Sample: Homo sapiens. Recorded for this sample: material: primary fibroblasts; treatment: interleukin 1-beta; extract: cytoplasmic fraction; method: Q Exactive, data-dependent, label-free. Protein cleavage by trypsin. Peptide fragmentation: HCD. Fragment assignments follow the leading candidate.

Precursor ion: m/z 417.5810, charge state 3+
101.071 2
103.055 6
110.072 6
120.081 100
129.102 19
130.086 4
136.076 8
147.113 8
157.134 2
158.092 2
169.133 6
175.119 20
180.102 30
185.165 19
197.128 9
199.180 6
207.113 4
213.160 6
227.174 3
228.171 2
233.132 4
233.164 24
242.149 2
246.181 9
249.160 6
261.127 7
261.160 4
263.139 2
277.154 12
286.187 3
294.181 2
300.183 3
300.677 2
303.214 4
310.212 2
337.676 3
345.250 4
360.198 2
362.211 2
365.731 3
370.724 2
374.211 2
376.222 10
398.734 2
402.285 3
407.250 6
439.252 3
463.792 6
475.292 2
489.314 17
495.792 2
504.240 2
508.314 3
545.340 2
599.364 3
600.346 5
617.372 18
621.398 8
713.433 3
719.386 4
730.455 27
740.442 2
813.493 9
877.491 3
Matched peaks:
mz,ion
175.119,y1
303.214,y2
402.285,y3
489.314,y4
617.372,y5
730.455,y6
365.731,y6^2+
877.491,y7
439.252,y7^2+
495.792,y8^2+
261.160,b2
158.092,y1-NH3
286.187,y2-NH3
599.364,y5-H2O
600.346,y5-NH3
300.183,y5-H2O^2+
300.677,y5-NH3^2+
713.433,y6-NH3
813.493,y7-CH4SO
407.250,y7-CH4SO^2+
463.792,y8-CH4SO^2+
233.164,a2
199.180,LL-CO internal
227.174,LL internal
228.171,VK internal
233.132,LM(+15.99)-CO internal
242.149,LQ internal
261.127,LM(+15.99) internal
374.211,LLM(+15.99) internal
101.071,Q immonium
120.081,F immonium
Possible identities:
  FLLM(+15.99)LQSVKR - confident
Modified residues: oxidation on M4 | Theoretical neutral mass: 1249.7217 Da | Backbone bonds with an ion: 8 of 9 | Precursor neutral mass: 1249.721 Da